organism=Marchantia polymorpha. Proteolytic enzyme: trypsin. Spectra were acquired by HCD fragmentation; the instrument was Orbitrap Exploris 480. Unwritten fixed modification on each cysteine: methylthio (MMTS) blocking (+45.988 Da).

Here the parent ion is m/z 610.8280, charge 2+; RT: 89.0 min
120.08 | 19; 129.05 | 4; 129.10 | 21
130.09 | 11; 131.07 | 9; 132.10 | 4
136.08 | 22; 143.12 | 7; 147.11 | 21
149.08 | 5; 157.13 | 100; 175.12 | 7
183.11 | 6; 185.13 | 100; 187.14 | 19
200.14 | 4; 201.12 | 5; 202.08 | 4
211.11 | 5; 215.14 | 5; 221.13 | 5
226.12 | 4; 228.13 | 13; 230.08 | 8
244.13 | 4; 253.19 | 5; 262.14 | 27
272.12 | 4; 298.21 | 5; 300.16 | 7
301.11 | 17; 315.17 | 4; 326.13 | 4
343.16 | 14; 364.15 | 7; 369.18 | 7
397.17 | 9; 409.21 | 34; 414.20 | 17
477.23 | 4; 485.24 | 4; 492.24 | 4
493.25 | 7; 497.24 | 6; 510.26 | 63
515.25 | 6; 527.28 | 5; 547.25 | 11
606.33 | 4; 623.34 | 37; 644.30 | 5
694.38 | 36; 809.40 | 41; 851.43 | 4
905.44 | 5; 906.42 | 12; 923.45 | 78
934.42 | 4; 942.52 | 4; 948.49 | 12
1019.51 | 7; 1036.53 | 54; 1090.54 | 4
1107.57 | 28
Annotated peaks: y1 +K at 147.11 | y2 +D at 262.14 | y3 +F at 409.21 | y4 +T at 510.26 | y5 +L at 623.34 | y6 +A at 694.38 | y7 +D at 809.40 | y8 +N at 923.45 | y9 +L at 1036.53 | y10 +A at 1107.57 | b2 +LA at 185.13 | b3 +L at 298.21 | b5 +ND at 527.28 | y1-H2O at 129.10 | y1-NH3 at 130.09 | y2-H2O at 244.13 | y4-H2O at 492.24 | y8-H2O at 905.44 | y8-NH3 at 906.42 | y9-NH3 at 1019.51 | y10-NH3 at 1090.54 | a2 at 157.13 | LT-CO internal at 187.14 | LN-CO internal at 200.14 | ND-CO internal at 202.08 | LT internal at 215.14 | LN internal at 228.13 | ND internal at 230.08 | DAL internal at 300.16 | NDA internal at 301.11 | LND internal at 343.16 | TFD internal at 364.15 | ALND internal at 414.20 | LTFD internal at 477.23 | immonium F at 120.08
What it could be: {"LALNDALTFDK": "99%"}
Molecular formula: C55H89N13O18 | Calculated monoisotopic mass: 1219.6449 Da | Precursor error: -2.8 ppm | Explained intensity: 82% | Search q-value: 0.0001 | Residues whose order the peaks leave open: none